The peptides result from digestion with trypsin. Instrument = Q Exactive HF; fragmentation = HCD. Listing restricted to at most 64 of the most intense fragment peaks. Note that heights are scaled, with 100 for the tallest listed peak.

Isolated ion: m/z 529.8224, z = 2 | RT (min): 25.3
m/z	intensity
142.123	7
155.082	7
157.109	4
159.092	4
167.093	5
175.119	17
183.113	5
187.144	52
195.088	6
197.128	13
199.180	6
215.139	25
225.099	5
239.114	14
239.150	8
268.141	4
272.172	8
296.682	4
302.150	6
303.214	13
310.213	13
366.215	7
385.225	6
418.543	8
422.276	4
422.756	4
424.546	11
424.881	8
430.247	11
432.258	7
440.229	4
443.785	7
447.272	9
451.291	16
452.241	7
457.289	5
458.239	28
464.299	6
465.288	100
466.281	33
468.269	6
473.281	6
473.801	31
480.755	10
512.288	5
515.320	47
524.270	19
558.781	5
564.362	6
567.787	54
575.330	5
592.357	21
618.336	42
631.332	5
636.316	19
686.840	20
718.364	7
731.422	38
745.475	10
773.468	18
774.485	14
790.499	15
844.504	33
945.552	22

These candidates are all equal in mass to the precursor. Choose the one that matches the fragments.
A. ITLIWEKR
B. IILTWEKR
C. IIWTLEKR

The peptide is ITLIWEKR (A). How many b and y ions match? 11 for A, 6 for B and 5 for C.

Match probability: 99%
Fragment assignments: {"y1": 175.119, "y2": 303.214, "y3": 432.258, "y4": 618.336, "y5": 731.422, "y5^2+": 366.215, "y6": 844.504, "y6^2+": 422.756, "y7": 945.552, "y7^2+": 473.281, "b2": 215.139, "y1-H2O": 157.109, "b2-H2O": 197.128, "b3-H2O": 310.213, "a2": 187.144, "imm. W": 159.092}